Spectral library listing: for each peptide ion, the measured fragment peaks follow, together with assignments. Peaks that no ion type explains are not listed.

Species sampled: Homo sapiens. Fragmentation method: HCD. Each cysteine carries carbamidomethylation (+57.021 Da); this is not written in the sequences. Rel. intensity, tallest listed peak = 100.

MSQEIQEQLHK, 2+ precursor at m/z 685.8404
110.072 16 imm. H
129.102 22 y1-H2O
130.086 17 y1-NH3
147.113 23 y1
191.086 29 a2
216.098 30 internal SQ
240.098 21 internal QE-H2O
258.110 22 internal QE
266.160 19 y2-H2O
284.172 77 y2
329.124 29 b3-H2O
345.141 23 internal SQE
476.181 93 b4
525.315 32 y4
568.291 33 y9-NH3^2+
620.325 36 y10^2+
654.354 40 y5
765.390 75 y6-NH3
782.416 90 y6
895.501 100 y7
1024.538 89 y8
How sure: near certain, 99%

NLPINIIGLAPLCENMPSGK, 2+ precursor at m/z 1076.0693
129.102 4 y1-H2O
183.149 29 internal LP-CO
200.139 32 a2
204.135 5 y2
211.144 25 internal LP
228.134 25 b2
291.167 5 y3
297.194 6 a3
307.176 3 b3-H2O
325.187 100 b3
341.218 7 internal INI
370.210 5 y4-H2O
371.176 8 internal PLC
388.219 37 y4
398.242 4 internal NIIG
404.123 7 internal CEN
410.277 22 a4
420.260 4 b4-H2O
421.248 4 b4-NH3
438.272 46 b4
500.215 8 internal PLCE
519.262 7 y5
535.286 7 b5-NH3
551.359 9 internal PINII
552.312 8 b5
608.375 6 internal PINIIG
614.261 11 internal PLCEN
633.300 8 y6
648.374 9 b6-NH3
665.395 11 b6
745.300 14 internal PLCENM
762.344 4 y7
922.369 7 y8
1115.489 3 y10-NH3
1132.515 29 y10
1203.548 12 y11
1373.650 11 y13
1486.745 7 y14
How sure: near certain, 99%

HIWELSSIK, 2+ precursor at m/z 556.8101
110.072 48 imm. H
129.103 10 y1-H2O
130.087 10 y1-NH3
147.113 18 y1
159.092 3 imm. W
201.123 1 internal LS
223.156 96 a2
251.151 67 b2
260.198 5 y2
300.171 3 internal IW
316.129 5 internal WE
347.230 6 y3
374.693 1 b6-H2O^2+
419.217 5 b3-H2O
429.214 5 internal IWE
434.262 11 y4
437.230 4 b3
547.347 12 y5
547.803 3 precursor-H2O^2+
566.273 10 b4
658.372 1 y6-H2O
676.389 13 y6
679.357 7 b5
748.384 3 b6-H2O
766.389 3 b6
835.408 11 b7-H2O
844.458 3 y7-H2O
845.447 3 y7-NH3
853.425 7 b7
862.468 100 y7
948.494 3 b8-H2O
975.554 26 y8
How sure: near certain, 99%

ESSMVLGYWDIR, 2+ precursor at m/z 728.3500
136.076 20 imm. Y
159.092 6 imm. W
175.120 21 y1
189.088 4 a2
199.072 3 b2-H2O
219.081 5 internal SM
229.121 2 internal DI
231.117 2 internal MV
286.105 22 b3-H2O
288.204 59 y2
304.115 18 b3
417.145 23 b4-H2O
516.215 6 b5-H2O
589.310 10 y4
752.375 4 y5
809.398 88 y6
922.482 100 y7
1021.550 29 y8
1152.601 4 y9
How sure: very likely, 90%